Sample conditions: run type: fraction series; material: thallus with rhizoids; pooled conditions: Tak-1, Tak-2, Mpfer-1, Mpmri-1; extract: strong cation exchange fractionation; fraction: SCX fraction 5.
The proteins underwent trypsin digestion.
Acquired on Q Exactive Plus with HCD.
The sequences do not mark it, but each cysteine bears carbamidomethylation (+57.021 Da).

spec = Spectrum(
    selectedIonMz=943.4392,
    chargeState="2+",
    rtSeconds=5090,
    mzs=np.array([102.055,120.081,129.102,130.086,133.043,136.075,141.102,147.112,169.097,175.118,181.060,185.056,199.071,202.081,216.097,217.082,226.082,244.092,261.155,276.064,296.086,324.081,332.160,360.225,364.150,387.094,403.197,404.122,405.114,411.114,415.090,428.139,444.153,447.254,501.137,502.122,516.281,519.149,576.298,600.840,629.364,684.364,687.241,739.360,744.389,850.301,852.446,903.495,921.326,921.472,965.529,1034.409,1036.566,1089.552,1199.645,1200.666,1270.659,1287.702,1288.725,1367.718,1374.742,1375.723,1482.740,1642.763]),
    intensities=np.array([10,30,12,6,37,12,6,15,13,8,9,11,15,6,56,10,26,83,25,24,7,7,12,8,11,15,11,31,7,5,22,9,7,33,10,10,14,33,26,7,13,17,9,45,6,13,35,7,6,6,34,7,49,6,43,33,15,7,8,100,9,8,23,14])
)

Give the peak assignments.
147.112 = y1 +K | 261.155 = y2 +N | 360.225 = y3 +V | 447.254 = y4 +S | 576.298 = y5 +E | 739.360 = y6 +Y | 852.446 = y7 +L | 965.529 = y8 +L | 1036.566 = y9 +A | 1270.659 = y11 +AY | 1367.718 = y12 +P | 684.364 = y12²⁺ | 1482.740 = y13 +D | 1642.763 = y14 +C | 244.092 = b2 +NE | 404.122 = b3 +C | 519.149 = b4 +D | 687.241 = b6 +PA | 850.301 = b7 +Y | 129.102 = y1-H2O | 130.086 = y1-NH3 | 226.082 = b2-H2O | 387.094 = b3-NH3 | 501.137 = b4-H2O | 502.122 = b4-NH3 | 216.097 = a2 | 141.102 = internal PA-CO | 169.097 = internal PA | 199.071 = internal ES-H2O | 217.082 = internal ES | 276.064 = internal CD | 332.160 = internal PAY | 403.197 = internal PAYA | 444.153 = internal CDPA | 516.281 = internal PAYAL | 629.364 = internal PAYALL | 102.055 = imm E | 133.043 = imm C(cam) | 136.075 = imm Y

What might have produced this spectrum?
NECDPAYALLYESVNK - 99%

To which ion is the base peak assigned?
m/z 1367.718 is identified as y12, representing the last 12 residues (PAYALLYESVNK), charge 1+.

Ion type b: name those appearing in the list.
b2, b3, b4, b6 and b7.

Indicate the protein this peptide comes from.
26S proteasome non-ATPase regulatory subunit 2 homolog (AXG93_1513s1070, A0A176WAY2), residues 471 to 486; it is shared, with other genes numbering 1.